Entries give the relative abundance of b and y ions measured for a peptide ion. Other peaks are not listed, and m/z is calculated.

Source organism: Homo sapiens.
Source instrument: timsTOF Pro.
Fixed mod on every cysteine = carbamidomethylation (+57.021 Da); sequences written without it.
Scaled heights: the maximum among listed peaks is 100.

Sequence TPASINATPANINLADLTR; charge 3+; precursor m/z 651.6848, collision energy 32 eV
270.145 : 32% b3
357.177 : 23% b4
389.251 : 36% y3
458.267 : 43% y8^2
470.261 : 9% b5
504.278 : 44% y4
575.315 : 100% y5
584.304 : 54% b6
599.333 : 3% y11^2
649.857 : 44% y12^2
655.341 : 34% b7
688.399 : 50% y6
742.397 : 11% y14^2
756.389 : 28% b8
802.442 : 86% y7
842.455 : 17% y16^2
853.441 : 32% b9
915.526 : 39% y8
924.479 : 25% b10
926.500 : 25% y18^2
1029.569 : 42% y9
1038.521 : 21% b11
1100.606 : 22% y10
1197.659 : 15% y11
1265.648 : 3% b13

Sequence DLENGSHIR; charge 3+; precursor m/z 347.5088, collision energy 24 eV
256.651 : 88% y4^2
288.203 : 35% y2
342.183 : 92% y6^2
425.262 : 100% y3
512.294 : 55% y4
569.315 : 75% y5
683.358 : 57% y6
812.401 : 48% y7

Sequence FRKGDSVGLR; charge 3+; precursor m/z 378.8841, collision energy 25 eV
288.203 : 35% y2
302.664 : 65% b5^2
304.177 : 30% b2
323.680 : 96% y6^2
345.224 : 52% y3
346.180 : 100% b6^2
432.272 : 66% b3
444.293 : 49% y4
489.293 : 65% b4
494.288 : 40% y9^2
531.325 : 36% y5
604.320 : 60% b5
646.352 : 28% y6
691.352 : 45% b6
703.373 : 44% y7
847.442 : 23% b8